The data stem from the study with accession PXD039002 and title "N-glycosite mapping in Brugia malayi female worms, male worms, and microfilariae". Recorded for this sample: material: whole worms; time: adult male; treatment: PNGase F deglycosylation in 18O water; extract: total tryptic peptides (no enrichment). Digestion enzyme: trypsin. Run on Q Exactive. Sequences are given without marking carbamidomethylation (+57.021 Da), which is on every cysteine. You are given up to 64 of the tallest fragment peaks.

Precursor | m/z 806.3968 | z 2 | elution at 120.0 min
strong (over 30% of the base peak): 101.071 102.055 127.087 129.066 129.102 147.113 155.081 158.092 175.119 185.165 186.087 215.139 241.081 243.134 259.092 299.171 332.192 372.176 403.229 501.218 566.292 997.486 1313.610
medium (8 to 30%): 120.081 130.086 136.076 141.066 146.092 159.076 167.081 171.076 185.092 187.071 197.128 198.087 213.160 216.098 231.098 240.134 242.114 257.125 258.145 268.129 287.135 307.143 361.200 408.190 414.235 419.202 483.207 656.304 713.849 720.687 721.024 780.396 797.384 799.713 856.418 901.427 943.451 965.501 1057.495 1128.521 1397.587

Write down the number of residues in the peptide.
The peptide has 15 residues.

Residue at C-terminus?
K = lysine.

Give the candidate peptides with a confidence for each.
NALGQANSSITFTCK (0.99)

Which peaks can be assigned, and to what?
ion	m/z
immonium Q	101.07
immonium F	120.08
y1-H2O	129.10
y1-NH3	130.09
y1	147.11
a2	158.09
b2	186.09
internal-GQA	257.13
b3	299.17
y2	307.14
y3	408.19
y5	656.30
y13++	713.85
precursor-H2O++	797.38
y7	856.42
y8	943.45
y9	1057.50
y10	1128.52
y12	1313.61

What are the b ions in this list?
b2 and b3.

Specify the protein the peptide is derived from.
Prion-like-, putative (Bma-ketn-1, A0A4E9FQM8), residues 1614 to 1628.

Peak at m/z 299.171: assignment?
The m/z 299.171 peak is b3, meaning the first 3 residues (NAL), charge 1+.